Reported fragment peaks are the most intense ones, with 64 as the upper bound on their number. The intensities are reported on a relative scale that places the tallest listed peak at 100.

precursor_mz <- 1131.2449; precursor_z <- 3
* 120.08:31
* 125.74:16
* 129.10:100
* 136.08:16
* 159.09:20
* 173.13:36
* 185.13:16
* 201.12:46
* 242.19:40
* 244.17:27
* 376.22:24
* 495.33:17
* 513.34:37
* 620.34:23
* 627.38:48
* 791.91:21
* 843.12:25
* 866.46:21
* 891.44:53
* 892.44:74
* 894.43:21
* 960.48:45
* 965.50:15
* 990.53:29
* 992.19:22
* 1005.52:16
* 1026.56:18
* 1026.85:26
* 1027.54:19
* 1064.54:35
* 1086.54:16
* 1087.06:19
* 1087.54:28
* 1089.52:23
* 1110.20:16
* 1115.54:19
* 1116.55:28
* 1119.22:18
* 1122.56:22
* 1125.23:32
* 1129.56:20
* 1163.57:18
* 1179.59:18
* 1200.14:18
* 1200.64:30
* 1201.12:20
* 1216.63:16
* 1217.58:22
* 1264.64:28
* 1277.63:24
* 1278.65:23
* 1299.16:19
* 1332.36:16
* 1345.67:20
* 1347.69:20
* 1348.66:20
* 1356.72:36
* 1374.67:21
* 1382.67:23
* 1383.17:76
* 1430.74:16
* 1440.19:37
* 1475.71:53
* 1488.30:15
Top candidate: no peptide assigned
Measured neutral mass: 3390.713 Da

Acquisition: Derived from Akkermansia muciniphila ATCC BAA-835. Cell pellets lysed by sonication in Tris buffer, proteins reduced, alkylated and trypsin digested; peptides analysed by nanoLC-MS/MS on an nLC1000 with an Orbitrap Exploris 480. Conditions of this sample: strain: MucT (ATCC BAA-835); material: cells; medium: basal medium; treatment: vehicle control; time: 12 h. Proteolytic enzyme: trypsin. MS2 spectra: HCD, acquired on Orbitrap Exploris 480.